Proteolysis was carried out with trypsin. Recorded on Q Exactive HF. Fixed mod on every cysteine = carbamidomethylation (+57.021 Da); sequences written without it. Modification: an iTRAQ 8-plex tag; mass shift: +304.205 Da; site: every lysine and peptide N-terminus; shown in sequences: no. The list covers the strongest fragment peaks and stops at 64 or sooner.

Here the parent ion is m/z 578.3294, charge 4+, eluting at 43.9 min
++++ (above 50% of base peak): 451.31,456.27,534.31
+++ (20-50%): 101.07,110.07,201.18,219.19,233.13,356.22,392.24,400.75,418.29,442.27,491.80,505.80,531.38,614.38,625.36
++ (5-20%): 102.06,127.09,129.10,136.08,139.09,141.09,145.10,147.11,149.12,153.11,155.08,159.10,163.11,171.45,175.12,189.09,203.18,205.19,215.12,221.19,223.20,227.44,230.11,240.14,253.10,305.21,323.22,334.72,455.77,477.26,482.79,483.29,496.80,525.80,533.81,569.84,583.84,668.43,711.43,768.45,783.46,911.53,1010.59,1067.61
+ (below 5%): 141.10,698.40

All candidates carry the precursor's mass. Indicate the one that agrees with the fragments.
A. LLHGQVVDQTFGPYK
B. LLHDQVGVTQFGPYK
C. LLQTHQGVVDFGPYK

Choose B, LLHDQVGVTQFGPYK. How many b and y ions match? 11 for A, 19 for B and 8 for C.

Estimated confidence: 0.99
Peaks accounted for:
101.07 → imm(Q)
110.07 → imm(H)
127.09 → internal GP-CO
136.08 → imm(Y)
155.08 → internal GP
230.11 → internal TQ
334.72 → b3^2+
356.22 → y3^2+
392.24 → b4^2+
418.29 → b1
451.31 → y1
456.27 → b5^2+
496.80 → b6-H2O^2+
505.80 → b6^2+
525.80 → b7-NH3^2+
531.38 → b2
534.31 → b7^2+
583.84 → b8^2+
614.38 → y2
625.36 → b9-H2O^2+
668.43 → b3
698.40 → b10^2+
711.43 → y3
768.45 → y4
783.46 → b4
911.53 → b5
1010.59 → b6
1067.61 → b7